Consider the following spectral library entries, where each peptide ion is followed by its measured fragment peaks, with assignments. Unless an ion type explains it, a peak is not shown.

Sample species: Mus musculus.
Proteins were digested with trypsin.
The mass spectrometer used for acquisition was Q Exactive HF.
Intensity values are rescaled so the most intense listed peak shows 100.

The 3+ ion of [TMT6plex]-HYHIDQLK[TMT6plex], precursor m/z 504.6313
101.07 3 imm(Q)
110.07 100 imm(H)
136.08 9 imm(Y)
223.16 4 internal HI-CO
230.17 48 tag ion
244.09 3 internal DQ
251.15 2 internal HI
273.14 8 internal YH-CO
301.13 5 internal YH
334.18 11 b(3)++
339.23 13 a(1)
366.18 2 internal HID
367.23 60 b(1)
376.28 33 y(1)
448.24 6 b(5)++
489.36 14 y(2)
502.30 15 a(2)
530.29 48 b(2)
599.41 2 y(3)-H2O
600.39 11 y(3)-NH3
617.42 10 y(3)
639.36 8 a(3)
667.35 11 b(3)
732.45 13 y(4)
845.53 3 y(5)
Est. probability: 99%

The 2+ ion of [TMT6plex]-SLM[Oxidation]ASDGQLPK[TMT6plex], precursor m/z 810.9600
230.17 100 tag ion
289.21 6 a(1)
317.20 10 b(1)
376.28 17 y(1)
402.29 5 a(2)
430.29 7 b(2)
473.33 45 y(2)
513.32 5 b(3)-CH4SO
586.42 3 y(3)
771.49 6 y(5)
778.96 8 precursor-CH4SO++
786.42 7 b(6)-CH4SO
971.50 8 b(8)-CH4SO
Est. probability: 99%

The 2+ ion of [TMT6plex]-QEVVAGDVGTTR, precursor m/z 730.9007
112.09 7 imm(R-NH3)
158.09 12 y(1)-NH3
175.12 37 y(1)
230.17 93 tag ion
259.14 14 y(2)-NH3
276.17 9 y(2)
330.23 20 a(1)
358.23 30 b(1)
417.21 8 y(4)-NH3
434.24 7 y(4)
459.28 14 a(2)
487.27 64 b(2)
533.31 100 y(5)
558.35 10 a(3)
586.34 43 b(3)
685.41 27 b(4)
756.45 15 b(5)
776.39 12 y(8)
875.46 15 y(9)
928.50 46 b(7)
974.53 17 y(10)
1103.58 12 y(11)
Est. probability: 99%